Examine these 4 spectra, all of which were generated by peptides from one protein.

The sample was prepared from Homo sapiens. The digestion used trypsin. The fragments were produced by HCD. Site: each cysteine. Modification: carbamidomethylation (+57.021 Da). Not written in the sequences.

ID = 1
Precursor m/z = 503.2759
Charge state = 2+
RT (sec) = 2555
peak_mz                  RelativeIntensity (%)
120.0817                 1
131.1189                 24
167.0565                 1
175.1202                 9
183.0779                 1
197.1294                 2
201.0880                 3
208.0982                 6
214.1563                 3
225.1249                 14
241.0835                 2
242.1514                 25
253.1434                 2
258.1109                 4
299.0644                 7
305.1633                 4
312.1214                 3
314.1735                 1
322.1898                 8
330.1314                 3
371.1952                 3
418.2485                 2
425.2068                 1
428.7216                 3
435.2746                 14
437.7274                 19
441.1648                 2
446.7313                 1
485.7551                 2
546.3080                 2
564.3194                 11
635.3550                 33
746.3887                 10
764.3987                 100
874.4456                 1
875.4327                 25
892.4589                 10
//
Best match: LQEAELFR
Certainty: firm, 99%
What each peak is:
- imm(F), 120.0817
- y1+, 175.1202
- EA-H2O internal, 183.0779
- EA internal, 201.0880
- a2+, 214.1563
- b2-NH3+, 225.1249
- b2+, 242.1514
- QE internal, 258.1109
- y2-NH3+, 305.1633
- EAE-H2O internal, 312.1214
- AEL internal, 314.1735
- y2+, 322.1898
- EAE internal, 330.1314
- b3+, 371.1952
- y3-NH3+, 418.2485
- b4-NH3+, 425.2068
- y3+, 435.2746
- y7-H2O++, 437.7274
- y7++, 446.7313
- y4-H2O+, 546.3080
- y4+, 564.3194
- y5+, 635.3550
- y6-H2O+, 746.3887
- y6+, 764.3987
- y7-H2O+, 874.4456
- y7-NH3+, 875.4327
- y7+, 892.4589

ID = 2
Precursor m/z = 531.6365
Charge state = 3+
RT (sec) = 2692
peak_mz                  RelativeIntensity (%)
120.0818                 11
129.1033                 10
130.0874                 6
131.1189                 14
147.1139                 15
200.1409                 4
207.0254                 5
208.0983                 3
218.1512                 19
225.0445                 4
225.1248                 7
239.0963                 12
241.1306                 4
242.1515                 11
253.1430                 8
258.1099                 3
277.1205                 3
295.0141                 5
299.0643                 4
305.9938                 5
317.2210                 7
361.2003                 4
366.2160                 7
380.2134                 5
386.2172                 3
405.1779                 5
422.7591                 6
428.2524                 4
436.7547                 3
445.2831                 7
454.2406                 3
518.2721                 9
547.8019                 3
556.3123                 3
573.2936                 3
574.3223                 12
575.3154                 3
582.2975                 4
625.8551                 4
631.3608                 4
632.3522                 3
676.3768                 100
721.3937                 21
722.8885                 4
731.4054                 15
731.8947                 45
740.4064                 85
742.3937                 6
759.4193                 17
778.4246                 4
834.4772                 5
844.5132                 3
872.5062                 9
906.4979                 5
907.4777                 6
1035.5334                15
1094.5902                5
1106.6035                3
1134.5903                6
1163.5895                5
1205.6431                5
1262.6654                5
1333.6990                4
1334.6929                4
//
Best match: IQTRPYLFEQVAK
Certainty: firm, 99%
What each peak is:
- imm(F), 120.0818
- y1-H2O+, 129.1033
- y1-NH3+, 130.0874
- y1+, 147.1139
- y2-H2O+, 200.1409
- y2+, 218.1512
- b2-NH3+, 225.1248
- b2+, 242.1515
- EQ internal, 258.1099
- FE internal, 277.1205
- y3+, 317.2210
- y6++, 361.2003
- b6++, 380.2134
- QTR internal, 386.2172
- FEQ internal, 405.1779
- y4-NH3+, 428.2524
- b7++, 436.7547
- y4+, 445.2831
- TRPY internal, 518.2721
- y9++, 547.8019
- y5-H2O+, 556.3123
- y5+, 574.3223
- y10++, 625.8551
- y11++, 676.3768
- y6+, 721.3937
- y12-H2O++, 731.4054
- y12-NH3++, 731.8947
- y12++, 740.4064
- b6-NH3+, 742.3937
- b6+, 759.4193
- y7+, 834.4772
- a7+, 844.5132
- b7+, 872.5062
- y9+, 1094.5902

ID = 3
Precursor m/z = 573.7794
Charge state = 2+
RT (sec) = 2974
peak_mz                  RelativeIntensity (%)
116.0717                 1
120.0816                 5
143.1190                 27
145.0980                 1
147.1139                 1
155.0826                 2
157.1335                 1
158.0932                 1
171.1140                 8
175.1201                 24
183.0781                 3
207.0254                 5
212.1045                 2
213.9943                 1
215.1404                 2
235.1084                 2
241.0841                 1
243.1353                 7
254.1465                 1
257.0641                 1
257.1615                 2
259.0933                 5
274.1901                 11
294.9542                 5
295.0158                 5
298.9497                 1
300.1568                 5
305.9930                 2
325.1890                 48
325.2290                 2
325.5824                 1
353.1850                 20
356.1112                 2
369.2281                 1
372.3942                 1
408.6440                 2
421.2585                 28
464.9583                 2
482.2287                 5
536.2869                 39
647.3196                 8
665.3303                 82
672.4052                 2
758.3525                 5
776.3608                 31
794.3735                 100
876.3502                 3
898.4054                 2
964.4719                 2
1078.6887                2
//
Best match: [Gln->pyro-Glu]-QAGLEEDFVR
Certainty: firm, 99%
What each peak is:
- imm(F), 120.0816
- GL-CO internal, 143.1190
- a2+, 155.0826
- y1-NH3+, 158.0932
- GL internal, 171.1140
- y1+, 175.1201
- b2+, 183.0781
- a3+, 212.1045
- LE-CO internal, 215.1404
- EE-H2O internal, 241.0841
- LE internal, 243.1353
- y2-NH3+, 257.1615
- EE internal, 259.0933
- y2+, 274.1901
- GLE internal, 300.1568
- a4+, 325.1890
- b4+, 353.1850
- y3+, 421.2585
- b5+, 482.2287
- y4+, 536.2869
- y5-H2O+, 647.3196
- y5+, 665.3303
- y6-H2O+, 776.3608
- y6+, 794.3735
- y8+, 964.4719

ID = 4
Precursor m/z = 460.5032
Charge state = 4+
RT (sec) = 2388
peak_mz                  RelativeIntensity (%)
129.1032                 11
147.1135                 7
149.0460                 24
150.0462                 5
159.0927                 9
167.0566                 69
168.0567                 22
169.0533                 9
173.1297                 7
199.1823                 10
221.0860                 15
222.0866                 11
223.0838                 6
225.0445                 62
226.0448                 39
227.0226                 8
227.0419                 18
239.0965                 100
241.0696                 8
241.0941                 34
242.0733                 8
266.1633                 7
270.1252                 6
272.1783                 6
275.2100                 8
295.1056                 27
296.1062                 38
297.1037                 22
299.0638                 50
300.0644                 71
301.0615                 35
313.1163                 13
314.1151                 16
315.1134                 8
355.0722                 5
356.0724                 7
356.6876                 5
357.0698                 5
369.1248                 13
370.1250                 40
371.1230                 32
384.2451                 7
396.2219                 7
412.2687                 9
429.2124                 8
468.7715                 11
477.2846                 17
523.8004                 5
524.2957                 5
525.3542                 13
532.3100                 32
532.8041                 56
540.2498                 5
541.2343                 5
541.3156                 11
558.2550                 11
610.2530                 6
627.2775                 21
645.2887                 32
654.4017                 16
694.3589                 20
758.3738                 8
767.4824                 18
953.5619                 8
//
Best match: NKADESIQWLEIHKK
Certainty: firm, 99%
What each peak is:
- y1-H2O+, 129.1032
- y1+, 147.1135
- imm(W), 159.0927
- y2+, 275.2100
- y6++, 384.2451
- y3+, 412.2687
- b4+, 429.2124
- y7-NH3++, 468.7715
- y7++, 477.2846
- y4+, 525.3542
- y8-H2O++, 532.3100
- y8-NH3++, 532.8041
- b5-H2O+, 540.2498
- b5-NH3+, 541.2343
- y8++, 541.3156
- b5+, 558.2550
- b6-H2O+, 627.2775
- b6+, 645.2887
- y5+, 654.4017
- b7+, 758.3738
- y6+, 767.4824
- y7+, 953.5619

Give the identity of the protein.
Protein FAM161B (FAM161B, Q96MY7).

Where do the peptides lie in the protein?
LQEAELFR (307-314), NKADESIQWLEIHKK (474-488), IQTRPYLFEQVAK (543-555), QAGLEEDFVR (572-581).

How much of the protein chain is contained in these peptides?
46/647 residues (7%).